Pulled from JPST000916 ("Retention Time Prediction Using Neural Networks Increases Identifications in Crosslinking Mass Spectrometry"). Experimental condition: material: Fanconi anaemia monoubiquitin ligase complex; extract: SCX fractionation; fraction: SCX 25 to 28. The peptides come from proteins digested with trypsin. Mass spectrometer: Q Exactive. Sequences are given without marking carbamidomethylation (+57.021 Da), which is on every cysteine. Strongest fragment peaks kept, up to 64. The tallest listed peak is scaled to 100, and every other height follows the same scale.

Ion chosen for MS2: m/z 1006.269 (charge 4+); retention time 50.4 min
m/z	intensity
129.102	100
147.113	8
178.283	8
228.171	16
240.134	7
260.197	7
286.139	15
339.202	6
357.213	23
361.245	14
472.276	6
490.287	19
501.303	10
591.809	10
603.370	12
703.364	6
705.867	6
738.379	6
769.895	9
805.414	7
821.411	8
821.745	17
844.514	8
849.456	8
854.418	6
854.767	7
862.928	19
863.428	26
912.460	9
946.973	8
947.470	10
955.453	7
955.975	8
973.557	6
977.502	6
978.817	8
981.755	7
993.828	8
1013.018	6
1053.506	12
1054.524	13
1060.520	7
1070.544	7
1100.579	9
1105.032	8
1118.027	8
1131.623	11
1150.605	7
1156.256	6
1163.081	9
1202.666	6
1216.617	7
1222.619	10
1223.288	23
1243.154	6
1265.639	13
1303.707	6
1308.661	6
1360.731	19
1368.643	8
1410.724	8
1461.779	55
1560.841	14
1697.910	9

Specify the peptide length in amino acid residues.
Length: 37 residues.

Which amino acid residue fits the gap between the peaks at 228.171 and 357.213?
Observed 129.042, residue mass 129.043, matched to glutamate (E).

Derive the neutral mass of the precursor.
The value is 4021.047 Da, the product of (m/z − 1.00728) and 4.

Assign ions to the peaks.
y1 +K = 147.113; y2 +I = 260.197; y3 +T = 361.245; y4 +E = 490.287; y5 +I = 603.370; y7 +QL = 844.514; y8 +E = 973.557; y10 +SA = 1131.623; y11 +A = 1202.666; y12 +T = 1303.707; y13 +G = 1360.731; y14 +T = 1461.779; y15 +V = 1560.841; y16 +H = 1697.910; y16²⁺ = 849.456; y34³⁺ = 1222.619; y35³⁺ +E = 1265.639; b2 +VK = 228.171; b3 +E = 357.213; b10²⁺ = 591.809; b12 +VE = 1410.724; b12²⁺ = 705.867; b13²⁺ +Q = 769.895; b14²⁺ +A = 805.414; b15²⁺ +D = 862.928; b16²⁺ +V = 912.460; b17²⁺ +S = 955.975; b21²⁺ = 1163.081; b22³⁺ +H = 821.411; y1-H2O = 129.102; y4-H2O = 472.276; b3-H2O = 339.202; b17-H2O²⁺ = 946.973; b17-NH3²⁺ = 947.470; b19-NH3²⁺ = 1054.524; internal-ADV = 286.139; b22³⁺ iso1 = 821.745; b15²⁺ iso1 = 863.428

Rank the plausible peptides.
1) VKESLEQRPDVEQADVSITEAHVTGTASAEQLIETIK | 0.99

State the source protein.
Copper-exporting P-type ATPase (copA, Q8XD24), residues 21 to 57.

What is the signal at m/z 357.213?
Identity of m/z 357.213: b3 - the first 3 residues (VKE), charge 1+.

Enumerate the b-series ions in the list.
b2, b3, b10, b12, b13, b14, b15, b16, b17, b21 and b22.

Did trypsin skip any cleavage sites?
The chain stayed uncut after K2, which makes 1.